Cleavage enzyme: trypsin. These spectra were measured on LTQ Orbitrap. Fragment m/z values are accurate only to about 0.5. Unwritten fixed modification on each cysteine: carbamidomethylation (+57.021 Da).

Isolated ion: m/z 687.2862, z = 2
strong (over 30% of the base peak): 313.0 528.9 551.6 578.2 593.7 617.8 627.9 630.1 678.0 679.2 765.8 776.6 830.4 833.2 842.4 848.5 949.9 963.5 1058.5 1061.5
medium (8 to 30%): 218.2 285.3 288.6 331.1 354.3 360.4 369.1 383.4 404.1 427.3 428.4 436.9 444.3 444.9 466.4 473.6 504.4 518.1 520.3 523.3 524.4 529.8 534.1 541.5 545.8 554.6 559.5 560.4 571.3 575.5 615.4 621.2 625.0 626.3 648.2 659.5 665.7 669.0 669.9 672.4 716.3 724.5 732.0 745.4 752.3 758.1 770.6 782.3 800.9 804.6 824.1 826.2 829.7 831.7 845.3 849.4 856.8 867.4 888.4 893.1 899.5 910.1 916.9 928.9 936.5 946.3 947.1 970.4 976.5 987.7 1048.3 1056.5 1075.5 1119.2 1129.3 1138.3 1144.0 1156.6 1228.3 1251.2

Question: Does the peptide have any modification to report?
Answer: Yes, modified as follows: phosphorylation on S7 and oxidation on M8.

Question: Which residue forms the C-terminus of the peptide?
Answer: That is lysine (K).

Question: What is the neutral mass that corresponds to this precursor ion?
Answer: 1372.558 Da, found by subtracting 1.00728 from the m/z and multiplying the difference by 2.

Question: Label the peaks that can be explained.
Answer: 218.2 y2+, 313.0 b4+, 404.1 y4+, 523.3 b6-H2O+, 678.0 p-H2O++, 833.2 y7+, 848.5 y8-H3PO4+, 849.4 y8-H3PO4+ isotope, 946.3 y8+, 963.5 y9-H3PO4+, 970.4 b9+, 1058.5 b11-H3PO4+, 1061.5 y9+, 1129.3 b12-H3PO4+, 1138.3 b11-H2O+

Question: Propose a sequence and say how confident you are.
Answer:
- GVGVDLS(+79.97)M(+15.99)DGEAK - firm

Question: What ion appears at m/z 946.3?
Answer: The signal at m/z 946.3 is annotated y8+: the last 8 residues (LSMDGEAK), charge 1+.

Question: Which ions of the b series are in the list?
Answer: b4 and b9.